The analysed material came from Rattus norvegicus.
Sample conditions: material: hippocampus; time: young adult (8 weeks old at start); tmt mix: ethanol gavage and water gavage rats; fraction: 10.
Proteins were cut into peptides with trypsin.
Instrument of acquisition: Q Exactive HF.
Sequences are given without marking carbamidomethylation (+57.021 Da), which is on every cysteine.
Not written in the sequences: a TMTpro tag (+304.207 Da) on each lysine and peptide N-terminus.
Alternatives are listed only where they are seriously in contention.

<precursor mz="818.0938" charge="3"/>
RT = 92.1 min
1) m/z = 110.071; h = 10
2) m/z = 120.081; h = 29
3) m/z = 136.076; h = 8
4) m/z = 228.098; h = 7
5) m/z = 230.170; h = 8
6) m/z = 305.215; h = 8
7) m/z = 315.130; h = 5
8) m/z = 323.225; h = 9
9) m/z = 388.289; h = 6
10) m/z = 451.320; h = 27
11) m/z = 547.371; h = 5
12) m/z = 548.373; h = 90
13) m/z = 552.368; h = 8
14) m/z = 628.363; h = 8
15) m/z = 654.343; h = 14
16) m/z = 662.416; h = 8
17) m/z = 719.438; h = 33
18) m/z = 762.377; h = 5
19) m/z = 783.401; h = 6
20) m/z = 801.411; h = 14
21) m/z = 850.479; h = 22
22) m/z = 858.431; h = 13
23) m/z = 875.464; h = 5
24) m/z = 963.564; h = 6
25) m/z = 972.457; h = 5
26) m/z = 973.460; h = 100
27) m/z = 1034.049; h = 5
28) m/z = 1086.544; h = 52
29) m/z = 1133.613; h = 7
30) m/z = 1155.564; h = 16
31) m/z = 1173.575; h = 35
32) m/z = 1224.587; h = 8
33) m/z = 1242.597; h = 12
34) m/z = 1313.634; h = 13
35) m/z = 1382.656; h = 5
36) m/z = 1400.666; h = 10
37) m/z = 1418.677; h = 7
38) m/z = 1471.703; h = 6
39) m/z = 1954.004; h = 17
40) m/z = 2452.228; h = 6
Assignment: FDSFGDLSSASAIMGNPK, almost certain
Monoisotopic mass: 2451.2601 Da
Precursor error: -0.2 ppm
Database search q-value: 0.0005
Termini: one end was not made by the enzyme
Order not fixed by the main ion series: F1-S3, S9-S11
Assignments: {"973.460": "b6", "548.373": "y2", "1086.544": "b7", "1173.575": "b8", "719.438": "y4", "120.081": "immonium F", "451.320": "y1", "850.479": "y5", "1155.564": "b8-H2O", "801.411": "b4", "654.343": "b3", "1313.634": "b10-H2O", "858.431": "b5", "1242.597": "b9-H2O", "1400.666": "b11-H2O", "305.215": "tag ion", "662.416": "y3", "1418.677": "b11", "963.564": "y6", "783.401": "b4-H2O", "1471.703": "b12-H2O"}